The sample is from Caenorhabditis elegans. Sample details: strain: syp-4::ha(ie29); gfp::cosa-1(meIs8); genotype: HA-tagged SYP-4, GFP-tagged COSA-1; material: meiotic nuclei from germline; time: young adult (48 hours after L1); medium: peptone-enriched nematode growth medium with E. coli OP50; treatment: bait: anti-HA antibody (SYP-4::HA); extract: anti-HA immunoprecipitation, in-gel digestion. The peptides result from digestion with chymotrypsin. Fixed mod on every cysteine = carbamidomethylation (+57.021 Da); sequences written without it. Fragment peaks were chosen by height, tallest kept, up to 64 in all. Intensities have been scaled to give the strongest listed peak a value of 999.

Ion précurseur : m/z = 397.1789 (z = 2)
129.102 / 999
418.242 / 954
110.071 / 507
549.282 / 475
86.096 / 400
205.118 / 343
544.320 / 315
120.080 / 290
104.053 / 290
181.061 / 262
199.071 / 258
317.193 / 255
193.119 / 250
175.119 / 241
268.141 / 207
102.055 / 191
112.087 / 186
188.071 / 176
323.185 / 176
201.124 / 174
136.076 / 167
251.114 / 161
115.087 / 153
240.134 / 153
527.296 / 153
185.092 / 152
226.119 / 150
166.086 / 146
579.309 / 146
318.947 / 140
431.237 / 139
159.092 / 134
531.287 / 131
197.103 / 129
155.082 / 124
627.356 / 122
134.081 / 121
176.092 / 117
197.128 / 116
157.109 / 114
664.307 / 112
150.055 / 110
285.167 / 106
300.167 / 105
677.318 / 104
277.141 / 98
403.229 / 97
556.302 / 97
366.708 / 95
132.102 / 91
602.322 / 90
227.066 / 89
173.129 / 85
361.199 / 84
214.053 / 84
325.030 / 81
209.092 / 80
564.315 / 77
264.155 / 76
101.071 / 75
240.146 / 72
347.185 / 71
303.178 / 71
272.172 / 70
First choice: EDMTRAA
Estimated confidence: 0.99
Competing matches: n/a
Modified residues: none; Calculated monoisotopic mass: 792.3436 Da; Share of listed intensity explained: 22%; Backbone bonds with an ion: 4 of 6; From protein: Probable aconitate hydratase, mitochondrial (aco-2, P34455); Position in protein: 388-394; Taxon: Caenorhabditis elegans; Residues whose order the peaks leave open: R5-A7
Identified fragments:
317.193  y3
418.242  y4
549.282  y5
664.307  y6
300.167  y3-NH3
227.066  b2-H2O
102.055  a1
104.053  M immonium
112.087  R-NH3 immonium